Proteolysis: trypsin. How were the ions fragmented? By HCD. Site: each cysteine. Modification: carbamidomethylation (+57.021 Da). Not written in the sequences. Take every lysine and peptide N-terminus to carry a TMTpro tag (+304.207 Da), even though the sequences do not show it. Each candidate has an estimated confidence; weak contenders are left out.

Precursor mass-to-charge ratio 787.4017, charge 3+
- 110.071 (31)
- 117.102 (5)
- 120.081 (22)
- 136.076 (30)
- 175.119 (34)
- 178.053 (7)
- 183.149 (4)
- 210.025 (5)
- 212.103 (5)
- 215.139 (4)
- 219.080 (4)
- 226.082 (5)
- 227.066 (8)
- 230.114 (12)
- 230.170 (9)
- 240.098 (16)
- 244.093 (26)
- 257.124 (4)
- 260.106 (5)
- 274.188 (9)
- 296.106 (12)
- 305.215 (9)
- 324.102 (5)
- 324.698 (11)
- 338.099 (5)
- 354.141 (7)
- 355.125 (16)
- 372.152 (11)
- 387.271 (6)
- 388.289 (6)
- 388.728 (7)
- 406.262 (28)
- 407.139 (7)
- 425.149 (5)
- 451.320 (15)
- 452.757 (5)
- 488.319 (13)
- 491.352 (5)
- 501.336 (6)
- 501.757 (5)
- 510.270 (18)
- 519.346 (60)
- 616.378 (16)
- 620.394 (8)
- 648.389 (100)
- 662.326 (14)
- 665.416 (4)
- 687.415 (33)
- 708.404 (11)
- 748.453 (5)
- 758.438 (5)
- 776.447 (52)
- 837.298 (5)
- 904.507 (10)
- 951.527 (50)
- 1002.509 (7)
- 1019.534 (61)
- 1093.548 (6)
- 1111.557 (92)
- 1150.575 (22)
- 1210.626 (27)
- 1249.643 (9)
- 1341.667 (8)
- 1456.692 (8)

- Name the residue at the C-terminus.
  R, that is, arginine.

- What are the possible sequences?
    TLEQQDMVCYTAQTLVR (confidence 0.99)

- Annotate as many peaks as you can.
  y1 = 175.119; y2 = 274.188; y3 = 387.271; y4 = 488.319; y5 = 616.378; y6 = 687.415; y8 = 951.527; y9 = 1111.557; y10 = 1210.626; y11 = 1341.667; y12 = 1456.692; b1 = 406.262; b2 = 519.346; b3 = 648.389; b4 = 776.447; b5 = 904.507; b6 = 1019.534; b7 = 1150.575; b8 = 1249.643; y9-H2O = 1093.548; y11-H2O++ = 662.326; b2-H2O = 501.336; b4-H2O = 758.438; b6-NH3 = 1002.509; a2 = 491.352; a3 = 620.394; a4 = 748.453; int QT-H2O = 212.103; int TL = 215.139; int QT = 230.114; int QD = 244.093; int QQ = 257.124; int VC = 260.106; int CY-CO = 296.106; int CY = 324.102; int QQD = 372.152; int CYT-H2O = 407.139; int CYT = 425.149; imm Y = 136.076; intact tag = 305.215

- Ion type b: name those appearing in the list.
  b1, b2, b3, b4, b5, b6, b7 and b8.

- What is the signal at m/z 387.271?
  The ion y3 accounts for m/z 387.271: the last 3 residues (LVR), charge 1+.